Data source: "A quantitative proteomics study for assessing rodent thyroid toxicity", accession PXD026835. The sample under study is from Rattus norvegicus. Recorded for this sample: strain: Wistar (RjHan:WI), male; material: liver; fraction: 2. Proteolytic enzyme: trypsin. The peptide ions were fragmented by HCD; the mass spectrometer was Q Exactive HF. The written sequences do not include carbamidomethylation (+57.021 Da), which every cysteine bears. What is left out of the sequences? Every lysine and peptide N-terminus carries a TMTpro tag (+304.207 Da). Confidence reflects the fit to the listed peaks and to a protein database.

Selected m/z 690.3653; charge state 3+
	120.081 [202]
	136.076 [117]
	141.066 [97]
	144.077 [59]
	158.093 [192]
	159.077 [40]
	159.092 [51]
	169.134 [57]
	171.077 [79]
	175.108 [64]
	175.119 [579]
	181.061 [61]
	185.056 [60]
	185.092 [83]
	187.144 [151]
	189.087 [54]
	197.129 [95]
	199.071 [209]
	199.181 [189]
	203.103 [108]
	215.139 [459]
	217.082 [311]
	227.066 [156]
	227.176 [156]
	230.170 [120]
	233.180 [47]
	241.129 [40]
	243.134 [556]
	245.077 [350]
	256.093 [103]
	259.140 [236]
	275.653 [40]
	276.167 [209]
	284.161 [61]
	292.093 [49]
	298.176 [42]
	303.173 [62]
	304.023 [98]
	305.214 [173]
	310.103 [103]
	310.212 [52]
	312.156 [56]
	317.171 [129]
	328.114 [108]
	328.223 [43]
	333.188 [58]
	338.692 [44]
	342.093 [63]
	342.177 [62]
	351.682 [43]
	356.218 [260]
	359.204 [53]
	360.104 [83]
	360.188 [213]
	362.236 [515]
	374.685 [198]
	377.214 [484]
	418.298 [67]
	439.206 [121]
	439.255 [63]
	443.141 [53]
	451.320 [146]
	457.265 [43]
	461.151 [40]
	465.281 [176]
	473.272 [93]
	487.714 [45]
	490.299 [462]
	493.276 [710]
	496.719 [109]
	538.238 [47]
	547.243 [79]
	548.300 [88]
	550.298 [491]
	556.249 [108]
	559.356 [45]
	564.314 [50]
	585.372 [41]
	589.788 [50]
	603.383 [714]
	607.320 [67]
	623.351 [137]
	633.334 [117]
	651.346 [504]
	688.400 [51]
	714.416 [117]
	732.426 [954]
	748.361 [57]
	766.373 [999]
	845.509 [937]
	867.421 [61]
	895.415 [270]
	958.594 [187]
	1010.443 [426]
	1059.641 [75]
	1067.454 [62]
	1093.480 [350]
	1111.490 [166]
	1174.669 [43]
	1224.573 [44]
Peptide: GMGTDEDTLIEILTTR
Estimated confidence: 0.99
Theoretical neutral mass: 2068.0683 Da
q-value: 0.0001
Protein's organism: Rattus norvegicus
Precursor neutral mass: 2068.074 Da
Fragment ions: 141.07: int GT-H2O, 158.09: y1-NH3, 159.08: int GT, 175.11: int TT-CO, 175.12: y1, 185.09: int TT-H2O, 187.14: int TL-CO, 189.09: int TD-CO, 197.13: int TL-H2O, 199.07: int TD-H2O, 199.18: int LI-CO, 203.10: int TT, 215.14: int TL, 217.08: int TD, 227.07: int DE-H2O, 227.18: int LI, 243.13: int IE, 245.08: int DE, 259.14: y2-NH3, 276.17: y2, 305.21: cleaved tag, 310.21: int TLI-H2O, 328.22: int TLI, 342.09: int DED-H2O, 356.22: int LIE, 359.20: y3-H2O, 360.10: int DED, 360.19: y3-NH3, 362.24: b1, 377.21: y3, 457.27: int TLIE, 461.15: int TDED, 465.28: a2, 473.27: y4-NH3, 490.30: y4, 493.28: b2, 550.30: b3, 585.37: y5-H2O, 603.38: y5, 623.35: a4, 633.33: b4-H2O, 651.35: b4, 714.42: y6-H2O, 732.43: y6, 748.36: b5-H2O, 766.37: b5, 845.51: y7, 867.42: a6, 895.42: b6, 958.59: y8, 1010.44: b7, 1059.64: y9, 1093.48: b8-H2O, 1111.49: b8, 1174.67: y10, 1224.57: b9